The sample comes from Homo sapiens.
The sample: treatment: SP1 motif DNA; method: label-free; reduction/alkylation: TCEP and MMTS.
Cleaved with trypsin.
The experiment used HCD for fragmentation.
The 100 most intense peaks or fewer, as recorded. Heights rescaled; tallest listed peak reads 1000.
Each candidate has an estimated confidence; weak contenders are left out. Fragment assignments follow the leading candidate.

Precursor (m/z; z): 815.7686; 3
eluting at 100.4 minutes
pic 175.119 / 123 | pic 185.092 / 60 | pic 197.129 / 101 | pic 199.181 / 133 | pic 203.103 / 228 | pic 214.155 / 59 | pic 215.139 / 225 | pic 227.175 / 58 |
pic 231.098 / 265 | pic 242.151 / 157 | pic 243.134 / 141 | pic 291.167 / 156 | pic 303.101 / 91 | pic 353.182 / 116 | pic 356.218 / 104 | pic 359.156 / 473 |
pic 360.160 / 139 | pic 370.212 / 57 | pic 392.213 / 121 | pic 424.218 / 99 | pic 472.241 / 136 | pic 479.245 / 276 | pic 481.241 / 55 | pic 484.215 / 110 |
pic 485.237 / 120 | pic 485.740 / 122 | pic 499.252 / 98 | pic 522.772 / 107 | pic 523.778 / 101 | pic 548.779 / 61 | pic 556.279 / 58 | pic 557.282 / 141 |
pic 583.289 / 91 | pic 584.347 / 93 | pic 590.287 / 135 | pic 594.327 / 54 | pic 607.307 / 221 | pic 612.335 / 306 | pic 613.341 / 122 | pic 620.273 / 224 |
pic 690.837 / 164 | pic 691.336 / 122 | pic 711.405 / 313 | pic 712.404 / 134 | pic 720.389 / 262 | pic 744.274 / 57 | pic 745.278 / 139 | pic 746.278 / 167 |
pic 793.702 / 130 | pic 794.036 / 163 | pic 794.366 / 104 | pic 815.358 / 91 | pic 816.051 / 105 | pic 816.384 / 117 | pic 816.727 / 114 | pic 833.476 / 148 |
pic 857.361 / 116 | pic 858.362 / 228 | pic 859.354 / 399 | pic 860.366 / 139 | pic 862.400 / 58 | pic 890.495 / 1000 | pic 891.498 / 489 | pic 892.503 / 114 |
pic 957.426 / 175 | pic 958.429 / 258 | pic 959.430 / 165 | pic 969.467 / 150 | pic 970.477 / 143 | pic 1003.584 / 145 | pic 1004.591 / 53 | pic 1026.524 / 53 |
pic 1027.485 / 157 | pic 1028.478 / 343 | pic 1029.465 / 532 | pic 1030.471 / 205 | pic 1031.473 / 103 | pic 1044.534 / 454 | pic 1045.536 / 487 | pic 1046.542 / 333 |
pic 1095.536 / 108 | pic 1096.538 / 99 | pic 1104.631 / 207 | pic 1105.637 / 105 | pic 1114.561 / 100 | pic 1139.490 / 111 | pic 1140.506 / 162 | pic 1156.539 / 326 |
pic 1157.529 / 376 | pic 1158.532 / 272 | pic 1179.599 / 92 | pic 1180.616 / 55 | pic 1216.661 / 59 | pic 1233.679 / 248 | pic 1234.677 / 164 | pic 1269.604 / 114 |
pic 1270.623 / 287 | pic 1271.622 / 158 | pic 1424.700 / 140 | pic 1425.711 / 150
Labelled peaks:
291.167 → y_3 +SGK
392.213 → y_4 +T
479.245 → y_5 +S
607.307 → y_6 +Q
720.389 → y_7 +L
833.476 → y_8 +L
890.495 → y_9 +G
1003.584 → y_10 +I
1104.631 → y_11 +T
1233.679 → y_12 +E
185.092 → b_2 +PS
499.252 → b_6
612.335 → b_7 +I
711.405 → b_8 +V
1026.524 → b_11 +SNN
590.287 → y_6-17
1216.661 → y_12-17
424.218 → b_5-18
481.241 → b_6-18
594.327 → b_7-18
1095.536 → b_12-18
1424.700 → b_15-18
613.341 → b_7 13C
712.404 → b_8 13C
891.498 → y_9 13C
892.503 → y_9 13C2
1004.591 → y_10 13C
1096.538 → b_12-18 13C
1105.637 → y_11 13C
1234.677 → y_12 13C
1425.711 → b_15-18 13C
Peptide call: PSGSLGIVSNNSVETIGLLQSTSGK, 99%
Formula: C103H177N29O39; Theoretical neutral mass: 2444.2758 Da; Protein's organism: Homo sapiens; Residues whose order the peaks leave open: P1-S2, G3-G6, S9-N11, S12-V13, S23-K25